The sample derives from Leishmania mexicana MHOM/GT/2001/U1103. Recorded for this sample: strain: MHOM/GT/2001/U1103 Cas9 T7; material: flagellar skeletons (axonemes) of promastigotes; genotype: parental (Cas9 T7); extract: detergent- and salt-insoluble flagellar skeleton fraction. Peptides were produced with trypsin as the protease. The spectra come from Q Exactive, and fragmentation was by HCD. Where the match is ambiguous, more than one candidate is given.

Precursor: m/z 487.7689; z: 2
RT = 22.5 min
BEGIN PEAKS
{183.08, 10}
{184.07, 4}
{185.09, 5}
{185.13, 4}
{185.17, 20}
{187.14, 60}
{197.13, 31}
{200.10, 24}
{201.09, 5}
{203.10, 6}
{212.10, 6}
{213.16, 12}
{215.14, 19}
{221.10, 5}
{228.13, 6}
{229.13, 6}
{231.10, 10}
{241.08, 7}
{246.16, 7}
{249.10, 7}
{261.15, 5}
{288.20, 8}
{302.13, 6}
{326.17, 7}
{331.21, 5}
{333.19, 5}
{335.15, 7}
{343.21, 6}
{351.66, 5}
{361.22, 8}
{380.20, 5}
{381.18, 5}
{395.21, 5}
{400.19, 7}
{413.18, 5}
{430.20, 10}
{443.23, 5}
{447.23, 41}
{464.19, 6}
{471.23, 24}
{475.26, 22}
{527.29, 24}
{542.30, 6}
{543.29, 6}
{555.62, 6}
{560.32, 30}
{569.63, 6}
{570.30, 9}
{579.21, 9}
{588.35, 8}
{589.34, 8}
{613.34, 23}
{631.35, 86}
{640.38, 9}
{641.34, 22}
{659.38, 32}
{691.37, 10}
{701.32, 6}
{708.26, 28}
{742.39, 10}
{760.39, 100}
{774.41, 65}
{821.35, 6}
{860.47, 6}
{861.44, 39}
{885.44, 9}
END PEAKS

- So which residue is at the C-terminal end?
  R = arginine.

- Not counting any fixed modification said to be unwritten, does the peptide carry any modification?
  The answer is no.

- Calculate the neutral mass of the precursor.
  Subtract 1.00728 from the m/z and multiply the result by 2: 973.523 Da.

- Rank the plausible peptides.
  LTEALNSAR (confident)

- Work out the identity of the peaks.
  183.08 [int. EA-H2O], 185.13 [int. AL], 187.14 [a2+], 197.13 [b2-H2O+], 201.09 [int. EA], 203.10 [int. TE-CO], 215.14 [b2+], 228.13 [int. LN], 229.13 [y2-NH3+], 231.10 [int. TE], 246.16 [y2+], 302.13 [int. TEA], 326.17 [b3-H2O+], 333.19 [y3+], 430.20 [y4-NH3+], 447.23 [y4+], 542.30 [y5-H2O+], 543.29 [y5-NH3+], 560.32 [y5+], 613.34 [y6-H2O+], 631.35 [y6+], 742.39 [y7-H2O+], 760.39 [y7+], 861.44 [y8+]

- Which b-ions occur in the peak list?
  b2.

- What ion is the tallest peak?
  m/z 760.39 is due to y7+, that is, the last 7 residues (EALNSAR), charge 1+.

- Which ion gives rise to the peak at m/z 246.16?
  m/z 246.16 is y2+: the last 2 residues (AR), charge 1+.